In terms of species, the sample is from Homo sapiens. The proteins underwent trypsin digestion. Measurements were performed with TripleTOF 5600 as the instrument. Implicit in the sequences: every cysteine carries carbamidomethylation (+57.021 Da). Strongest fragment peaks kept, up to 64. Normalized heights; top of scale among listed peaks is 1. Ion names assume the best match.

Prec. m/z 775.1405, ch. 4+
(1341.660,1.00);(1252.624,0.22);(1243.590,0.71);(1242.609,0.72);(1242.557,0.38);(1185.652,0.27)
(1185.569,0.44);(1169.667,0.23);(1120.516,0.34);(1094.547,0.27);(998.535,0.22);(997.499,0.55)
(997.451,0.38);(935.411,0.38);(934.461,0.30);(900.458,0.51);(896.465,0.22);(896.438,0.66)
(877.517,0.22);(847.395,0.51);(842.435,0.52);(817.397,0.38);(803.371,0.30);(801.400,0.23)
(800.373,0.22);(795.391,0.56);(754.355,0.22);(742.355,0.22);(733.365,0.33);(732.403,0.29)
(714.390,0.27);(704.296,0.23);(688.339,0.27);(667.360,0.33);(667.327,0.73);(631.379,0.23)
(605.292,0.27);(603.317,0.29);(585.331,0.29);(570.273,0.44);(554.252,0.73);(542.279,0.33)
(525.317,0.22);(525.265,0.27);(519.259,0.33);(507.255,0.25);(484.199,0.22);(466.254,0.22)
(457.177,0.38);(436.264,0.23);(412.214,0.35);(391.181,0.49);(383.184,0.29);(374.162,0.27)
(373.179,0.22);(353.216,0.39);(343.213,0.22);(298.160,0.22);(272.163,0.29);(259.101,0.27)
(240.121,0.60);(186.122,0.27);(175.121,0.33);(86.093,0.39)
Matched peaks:
ion	m/z
y1	175.12
int PAAL	353.22
y3-H2O	373.18
y3-NH3	374.16
int STTT	391.18
y4	554.25
b6	570.27
b7	667.33
y6	795.39
y7	896.44
y8	997.50
b11	1094.55
y10	1185.57
y11	1242.61
y12	1341.66
Interpretation: GCPAALPLSNLYETLGVVGSTTTQLYTDR
Match confidence: 90%
Mods: only the fixed ones; Explained intensity: 34%; Bonds covered: 11 of 28; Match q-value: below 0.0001; Source protein: Transforming growth factor-beta-induced protein ig-h3 (TGFBI, Q15582); Residues the ladder does not order: G1-L6, L8-L11, Y12-V17, S20-T21, Q24-L25, Y26-D28